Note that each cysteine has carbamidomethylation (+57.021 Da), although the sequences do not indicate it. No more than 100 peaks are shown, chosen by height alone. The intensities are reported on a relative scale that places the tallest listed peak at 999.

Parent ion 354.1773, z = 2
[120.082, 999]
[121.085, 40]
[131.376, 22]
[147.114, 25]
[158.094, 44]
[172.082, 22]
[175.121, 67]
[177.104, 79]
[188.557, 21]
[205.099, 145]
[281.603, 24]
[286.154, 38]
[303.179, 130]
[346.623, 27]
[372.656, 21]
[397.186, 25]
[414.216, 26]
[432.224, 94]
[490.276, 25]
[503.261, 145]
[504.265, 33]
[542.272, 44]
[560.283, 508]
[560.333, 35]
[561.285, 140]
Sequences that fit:
  FGAEGAR - 0.99
Mods: none
Mass error: +0.3 ppm
Matched intensity: 91%
Bond coverage: 5 of 6
Species: Trichoplusia ni
Order not shown by the fragments: G5-A6
Annotation: 175.121 = y(1); 303.179 = y(3); 432.224 = y(4); 503.261 = y(5); 560.283 = y(6); 205.099 = b(2); 158.094 = y(1)-NH3; 286.154 = y(3)-NH3; 414.216 = y(4)-H2O; 542.272 = y(6)-H2O; 177.104 = a(2); 120.082 = imm. F; 121.085 = imm. F 13C; 504.265 = y(5) 13C; 561.285 = y(6) 13C

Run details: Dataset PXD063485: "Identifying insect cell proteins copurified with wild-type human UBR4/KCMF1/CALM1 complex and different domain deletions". Origin (species): Trichoplusia ni. Sample conditions: strain: High Five cells; material: purified recombinant human UBR4/KCMF1/CALM1 complex with copurified insect proteins; extract: HisTrap affinity and size-exclusion purification. The proteins underwent trypsin digestion. Spectra were acquired by HCD fragmentation; the instrument was Orbitrap Exploris 480.